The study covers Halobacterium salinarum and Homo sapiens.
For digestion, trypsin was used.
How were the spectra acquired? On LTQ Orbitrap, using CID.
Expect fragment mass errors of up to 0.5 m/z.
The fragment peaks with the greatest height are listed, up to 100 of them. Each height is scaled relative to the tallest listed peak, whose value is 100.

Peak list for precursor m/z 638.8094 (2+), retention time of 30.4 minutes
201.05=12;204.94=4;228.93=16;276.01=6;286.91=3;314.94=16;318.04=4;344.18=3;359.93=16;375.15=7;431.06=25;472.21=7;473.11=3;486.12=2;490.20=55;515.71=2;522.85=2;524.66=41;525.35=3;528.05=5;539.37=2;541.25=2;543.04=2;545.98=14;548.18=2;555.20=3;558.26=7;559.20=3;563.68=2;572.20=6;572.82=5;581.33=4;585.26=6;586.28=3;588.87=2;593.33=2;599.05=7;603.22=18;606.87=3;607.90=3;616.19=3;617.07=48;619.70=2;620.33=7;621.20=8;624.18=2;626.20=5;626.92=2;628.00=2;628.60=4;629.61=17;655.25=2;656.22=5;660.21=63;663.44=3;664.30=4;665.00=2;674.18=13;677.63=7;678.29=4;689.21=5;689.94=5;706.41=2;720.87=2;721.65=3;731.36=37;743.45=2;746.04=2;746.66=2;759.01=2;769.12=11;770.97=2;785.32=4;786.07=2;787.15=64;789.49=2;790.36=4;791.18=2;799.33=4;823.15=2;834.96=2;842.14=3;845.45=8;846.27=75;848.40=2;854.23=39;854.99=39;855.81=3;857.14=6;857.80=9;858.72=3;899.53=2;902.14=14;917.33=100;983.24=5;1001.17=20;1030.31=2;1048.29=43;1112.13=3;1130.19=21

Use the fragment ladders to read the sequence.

The neutral mass is 1275.604 Da for the 2+ precursor at m/z 638.8094.

y series, reading in from the C-terminus, initial value water plus a proton (19.018):
y2 276.01: +256.99 = a mass that would fit A + W, or E + K/Q, or R + T
y3 375.15: +99.14 = V
y4 490.20: +115.05 = D
y5 603.22: +113.02 = L/I
y6 660.21: +56.99 = G
y7 731.36: +71.15 = A
y8 846.27: +114.91 = D
y9 917.33: +71.06 = A
y10 1048.29: +130.96 = M
Last y ion to whole peptide (MH+): 228.32 = a mass that would fit D + L/I, or E + V, or M + P, or N + N

Here is the b series, read from the N-terminus and starting from a proton (1.007):
b2 228.93: +227.92 = a mass that would fit D + L/I, or E + V, or M + P, or N + N
b3 359.93: +131.00 = M
b4 431.06: +71.13 = A
b5 545.98: +114.92 = D
b6 617.07: +71.09 = A
b7 674.18: +57.11 = G
b8 787.15: +112.97 = L/I
b9 902.14: +114.99 = D
b10 1001.17: +99.03 = V
b11 1130.19: +129.02 = E
Whole peptide (MH+, less water) minus the last b ion: 128.41 = K/Q

Sequence with mass gaps: <227.92>MADAGLDVE(K/Q). L = Leu or Ile.

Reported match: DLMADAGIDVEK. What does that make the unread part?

Gap 227.92 -> DL (228.111)
The whole peptide comes to 1275.602 Da, against 1275.604 measured.

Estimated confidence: secure
Fragment assignments:
* 201.05 = a2
* 228.93 = b2
* 276.01 = y2
* 359.93 = b3
* 375.15 = y3
* 431.06 = b4
* 490.20 = y4
* 524.66 = y10^2+
* 528.05 = b5-H2O
* 545.98 = b5
* 599.05 = b6-H2O
* 603.22 = y5
* 617.07 = b6
* 629.61 = p-H2O^2+
* 656.22 = b7-H2O
* 660.21 = y6
* 674.18 = b7
* 731.36 = y7
* 769.12 = b8-H2O
* 787.15 = b8
* 846.27 = y8
* 902.14 = b9
* 917.33 = y9
* 983.24 = b10-H2O
* 1001.17 = b10
* 1030.31 = y10-H2O
* 1048.29 = y10
* 1130.19 = b11